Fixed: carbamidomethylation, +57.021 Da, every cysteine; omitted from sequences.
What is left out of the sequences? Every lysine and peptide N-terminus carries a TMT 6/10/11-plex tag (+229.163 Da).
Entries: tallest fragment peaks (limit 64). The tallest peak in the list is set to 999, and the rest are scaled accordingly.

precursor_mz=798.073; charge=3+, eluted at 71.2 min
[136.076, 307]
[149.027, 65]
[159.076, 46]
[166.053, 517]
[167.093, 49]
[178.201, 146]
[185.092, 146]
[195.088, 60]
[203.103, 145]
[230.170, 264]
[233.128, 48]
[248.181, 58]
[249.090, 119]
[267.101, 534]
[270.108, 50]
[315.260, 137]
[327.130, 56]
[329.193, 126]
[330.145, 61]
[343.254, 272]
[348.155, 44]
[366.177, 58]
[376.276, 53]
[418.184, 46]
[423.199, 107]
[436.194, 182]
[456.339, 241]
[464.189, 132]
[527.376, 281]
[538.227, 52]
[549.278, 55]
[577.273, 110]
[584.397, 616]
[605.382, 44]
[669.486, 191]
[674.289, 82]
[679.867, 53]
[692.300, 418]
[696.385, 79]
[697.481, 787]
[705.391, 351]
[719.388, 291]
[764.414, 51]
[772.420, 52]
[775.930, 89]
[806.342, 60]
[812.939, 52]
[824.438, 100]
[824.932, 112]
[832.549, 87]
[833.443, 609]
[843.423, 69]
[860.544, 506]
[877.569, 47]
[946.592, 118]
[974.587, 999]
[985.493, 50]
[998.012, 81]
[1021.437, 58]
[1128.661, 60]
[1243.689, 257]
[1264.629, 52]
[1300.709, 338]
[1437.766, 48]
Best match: ILAGLYNPGDGHIDPYSLTM[Oxidation] (0.99)
Mods: oxidation on M20
Chemical formula: C105[13C]4H167N24[15N]O33S
Calculated mass: 2391.1983 Da
Species: Mus musculus
Measured neutral mass: 2391.197 Da
Peptide ends: one end was not made by the enzyme
Peaks accounted for: [(166.053, "y_1"), (267.101, "y_2"), (343.254, "b_1"), (456.339, "b_2"), (527.376, "b_3"), (584.397, "b_4"), (697.481, "b_5"), (860.544, "b_6"), (974.587, "b_7"), (1128.661, "b_9"), (1243.689, "b_10"), (1300.709, "b_11"), (1437.766, "b_12"), (719.388, "b_12^2+"), (775.930, "b_13^2+"), (833.443, "b_14^2+"), (203.103, "y_2-CH4SO"), (249.090, "y_2-H2O"), (824.438, "b_14-H2O^2+"), (824.932, "b_14-NH3^2+"), (998.012, "b_17-H2O^2+"), (315.260, "a_1"), (669.486, "a_5"), (832.549, "a_6"), (946.592, "a_7"), (167.093, "int. GH-CO"), (195.088, "int. GH"), (270.108, "int. PGD"), (327.130, "int. PGDG"), (330.145, "int. PYS-H2O"), (348.155, "int. PYS"), (366.177, "int. HID"), (423.199, "int. DGHI"), (464.189, "int. PGDGH"), (577.273, "int. PGDGHI"), (136.076, "imm. Y"), (230.170, "whole tag")]

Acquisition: The sample was obtained from Mus musculus. Conditions of this sample: run type: fraction series; material: liver; genotype: Hlcs floxed; time: 24 h fasted; tmt mix: eGFP-injected control and iCre-injected Hlcs liver knockout; fraction: 10. The digestion used trypsin. Instrument = Orbitrap Fusion Lumos; fragmentation = HCD.